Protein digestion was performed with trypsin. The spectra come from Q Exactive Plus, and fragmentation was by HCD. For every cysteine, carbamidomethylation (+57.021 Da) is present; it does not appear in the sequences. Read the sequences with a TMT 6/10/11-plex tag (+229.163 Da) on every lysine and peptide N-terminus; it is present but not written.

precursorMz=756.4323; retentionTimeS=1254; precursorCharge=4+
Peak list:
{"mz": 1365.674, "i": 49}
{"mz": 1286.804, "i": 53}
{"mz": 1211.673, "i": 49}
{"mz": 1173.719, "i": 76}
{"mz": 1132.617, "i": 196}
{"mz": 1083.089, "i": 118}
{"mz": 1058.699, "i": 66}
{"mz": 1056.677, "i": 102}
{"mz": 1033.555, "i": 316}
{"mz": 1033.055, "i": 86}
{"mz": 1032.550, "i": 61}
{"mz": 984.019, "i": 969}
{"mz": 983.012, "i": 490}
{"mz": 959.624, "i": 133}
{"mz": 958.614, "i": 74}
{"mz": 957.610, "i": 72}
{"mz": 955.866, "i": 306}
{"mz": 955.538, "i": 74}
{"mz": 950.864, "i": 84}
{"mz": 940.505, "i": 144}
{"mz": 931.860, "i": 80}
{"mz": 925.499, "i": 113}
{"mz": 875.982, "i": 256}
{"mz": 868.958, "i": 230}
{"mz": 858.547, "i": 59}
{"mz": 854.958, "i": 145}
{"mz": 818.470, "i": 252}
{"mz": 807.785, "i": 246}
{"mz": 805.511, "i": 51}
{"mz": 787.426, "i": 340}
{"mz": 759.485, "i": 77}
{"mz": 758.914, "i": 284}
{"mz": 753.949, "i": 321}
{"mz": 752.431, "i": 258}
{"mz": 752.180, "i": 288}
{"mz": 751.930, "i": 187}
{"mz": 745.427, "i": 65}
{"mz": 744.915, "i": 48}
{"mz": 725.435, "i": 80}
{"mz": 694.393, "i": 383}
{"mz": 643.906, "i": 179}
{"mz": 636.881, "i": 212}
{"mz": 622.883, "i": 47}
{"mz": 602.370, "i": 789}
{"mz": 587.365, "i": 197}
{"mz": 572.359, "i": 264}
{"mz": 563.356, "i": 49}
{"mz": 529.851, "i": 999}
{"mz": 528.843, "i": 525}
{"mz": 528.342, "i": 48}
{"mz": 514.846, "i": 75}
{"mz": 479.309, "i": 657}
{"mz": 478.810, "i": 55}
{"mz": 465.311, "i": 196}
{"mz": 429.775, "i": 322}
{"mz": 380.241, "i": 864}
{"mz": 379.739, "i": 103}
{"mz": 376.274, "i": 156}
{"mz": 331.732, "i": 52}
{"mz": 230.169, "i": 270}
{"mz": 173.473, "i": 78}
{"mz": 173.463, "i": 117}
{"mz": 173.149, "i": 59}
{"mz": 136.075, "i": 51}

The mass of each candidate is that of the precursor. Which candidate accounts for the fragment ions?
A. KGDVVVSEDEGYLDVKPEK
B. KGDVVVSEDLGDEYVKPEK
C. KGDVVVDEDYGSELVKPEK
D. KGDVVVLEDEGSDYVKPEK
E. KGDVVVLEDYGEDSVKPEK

KGDVVVSEDEGYLDVKPEK, choice A. Matched b and y ion counts: 35 for A, 26 for B, 20 for C, 20 for D and 20 for E.

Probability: 99%
Peak annotations: 376.27 y1 | 602.37 y3 | 959.62 y4 | 1058.70 y5 | 529.85 y5++ | 1173.72 y6 | 587.37 y6++ | 1286.80 y7 | 643.91 y7++ | 725.44 y8++ | 753.95 y9++ | 818.47 y10++ | 875.98 y11++ | 940.51 y12++ | 984.02 y13++ | 1033.56 y14++ | 1083.09 y15++ | 1132.62 y16++ | 380.24 b3++ | 858.55 b4 | 429.78 b4++ | 957.61 b5 | 479.31 b5++ | 1056.68 b6 | 528.84 b6++ | 572.36 b7++ | 636.88 b8++ | 694.39 b9++ | 758.91 b10++ | 787.43 b11++ | 868.96 b12++ | 925.50 b13++ | 983.01 b14++ | 1032.55 b15++ | 807.79 b16+++ | 563.36 b7-H2O++ | 751.93 prec-H2O++++ | 752.18 prec-NH3++++ | 136.08 Imm-Y | 230.17 whole tag | 752.43 prec-NH3++++ isotope | 958.61 b5 isotope | 1033.06 b15++ isotope